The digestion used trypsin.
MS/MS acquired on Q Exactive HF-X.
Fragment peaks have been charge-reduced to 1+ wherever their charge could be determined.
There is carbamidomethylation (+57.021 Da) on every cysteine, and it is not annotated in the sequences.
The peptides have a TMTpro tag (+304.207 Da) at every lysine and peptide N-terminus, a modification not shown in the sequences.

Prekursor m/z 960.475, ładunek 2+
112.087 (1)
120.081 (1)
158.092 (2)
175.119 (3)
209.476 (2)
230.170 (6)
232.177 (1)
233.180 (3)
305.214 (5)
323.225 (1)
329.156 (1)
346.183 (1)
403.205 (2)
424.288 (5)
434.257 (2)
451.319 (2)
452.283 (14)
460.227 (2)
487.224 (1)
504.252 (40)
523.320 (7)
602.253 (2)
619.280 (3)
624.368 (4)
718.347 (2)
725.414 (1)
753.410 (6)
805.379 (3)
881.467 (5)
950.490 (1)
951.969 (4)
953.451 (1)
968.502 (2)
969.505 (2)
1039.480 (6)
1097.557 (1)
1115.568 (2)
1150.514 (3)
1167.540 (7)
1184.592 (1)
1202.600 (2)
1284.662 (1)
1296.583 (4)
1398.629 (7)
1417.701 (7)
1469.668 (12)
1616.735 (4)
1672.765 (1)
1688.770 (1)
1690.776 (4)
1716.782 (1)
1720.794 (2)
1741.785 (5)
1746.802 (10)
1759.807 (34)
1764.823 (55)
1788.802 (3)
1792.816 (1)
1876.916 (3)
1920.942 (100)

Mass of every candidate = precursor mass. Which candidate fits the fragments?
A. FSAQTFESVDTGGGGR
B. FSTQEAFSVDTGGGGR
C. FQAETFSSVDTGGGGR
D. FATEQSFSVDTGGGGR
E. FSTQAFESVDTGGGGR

Which one? D, FATEQSFSVDTGGGGR. Compare the matched b and y ions: 10 for A, 11 for B, 12 for C, 18 for D and 10 for E.

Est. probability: 99%
Peaks accounted for:
* 504.252 = y6
* 452.283 = b1
* 523.320 = b2
* 1167.540 = y12
* 1039.480 = y11
* 753.410 = b4
* 424.288 = a1
* 305.214 = intact tag
* 881.467 = b5
* 951.969 = p-NH3++
* 1296.583 = y13
* 624.368 = b3
* 619.280 = y7
* 805.379 = y9
* 175.119 = y1
* 1150.514 = y12-NH3
* 403.205 = y5
* 1115.568 = b7
* 1202.600 = b8
* 969.505 = b6 isotope
* 602.253 = y7-NH3
* 968.502 = b6
* 158.092 = y1-NH3
* 718.347 = y8
* 1184.592 = b8-H2O
* 1097.557 = b7-H2O
* 950.490 = b6-H2O
* 112.087 = imm. R-NH3
* 329.156 = y4-NH3
* 725.414 = a4
* 487.224 = y6-NH3
* 346.183 = y4
* 120.081 = imm. F